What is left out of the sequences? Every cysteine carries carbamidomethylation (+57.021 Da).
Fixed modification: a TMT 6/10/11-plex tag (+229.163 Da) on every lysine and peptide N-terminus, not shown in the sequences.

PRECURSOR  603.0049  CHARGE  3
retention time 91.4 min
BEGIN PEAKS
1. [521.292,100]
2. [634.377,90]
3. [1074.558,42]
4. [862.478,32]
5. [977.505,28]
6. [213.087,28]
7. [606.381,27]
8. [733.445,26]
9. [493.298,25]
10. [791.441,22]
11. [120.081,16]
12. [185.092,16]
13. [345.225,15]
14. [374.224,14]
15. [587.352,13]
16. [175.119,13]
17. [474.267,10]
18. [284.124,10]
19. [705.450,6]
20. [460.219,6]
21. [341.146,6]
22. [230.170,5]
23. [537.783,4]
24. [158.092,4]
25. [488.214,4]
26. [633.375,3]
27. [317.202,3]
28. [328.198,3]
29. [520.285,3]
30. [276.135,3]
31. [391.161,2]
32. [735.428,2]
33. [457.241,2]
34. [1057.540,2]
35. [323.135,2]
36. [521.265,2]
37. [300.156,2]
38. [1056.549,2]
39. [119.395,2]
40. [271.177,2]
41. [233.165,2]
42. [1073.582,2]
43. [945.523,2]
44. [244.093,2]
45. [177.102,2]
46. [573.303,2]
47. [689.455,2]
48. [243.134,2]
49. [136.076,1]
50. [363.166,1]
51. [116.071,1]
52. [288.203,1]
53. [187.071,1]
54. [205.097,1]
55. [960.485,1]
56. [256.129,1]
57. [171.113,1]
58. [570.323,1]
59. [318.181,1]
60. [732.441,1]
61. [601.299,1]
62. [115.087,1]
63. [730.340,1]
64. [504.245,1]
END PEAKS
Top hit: SGFIVPDAGFLEGLR - secure
PTMs: only the fixed ones
Elemental formula: C81[13C]4H132N19[15N]O23
Backbone bonds with an ion: 14 of 14
Measured neutral mass: 1805.993 Da
Residues the ladder does not order: none
Peak identities: {"Imm-F": 120.081, "y1-NH3": 158.092, "int GL": 171.113, "y1": 175.119, "int GF-CO": 177.102, "int PD-CO": 185.092, "int DA": 187.071, "int GF": 205.097, "int PD": 213.087, "tag ion": 230.170, "int LE": 243.134, "int DAG": 244.093, "y2-NH3": 271.177, "int AGF": 276.135, "int PDA": 284.124, "y2": 288.203, "int LEG": 300.156, "b1": 317.202, "int GFI": 318.181, "y3-NH3": 328.198, "int PDAG": 341.146, "y3": 345.225, "b2": 374.224, "int DAGF": 391.161, "y4-NH3": 457.241, "y4": 474.267, "int PDAGF": 488.214, "a3": 493.298, "b3": 521.292, "y10²⁺": 537.783, "y5-NH3": 570.323, "y5": 587.352, "int PDAGFL": 601.299, "a4": 606.381, "b4": 634.377, "a5": 705.450, "b5": 733.445, "y7": 791.441, "y8": 862.478, "b7": 945.523, "y9-NH3": 960.485, "y9": 977.505, "y10-H2O": 1056.549, "y10-NH3": 1057.540, "b9": 1073.582, "y10": 1074.558}

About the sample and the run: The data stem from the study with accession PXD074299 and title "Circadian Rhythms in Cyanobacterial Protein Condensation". Biological source: Synechococcus elongatus PCC 7942 = FACHB-805. Recorded for this sample: strain: PCC 7942; time: dawn; extract: soluble supernatant fraction. The peptides come from proteins digested with trypsin. Instrument: Orbitrap Fusion Lumos, HCD.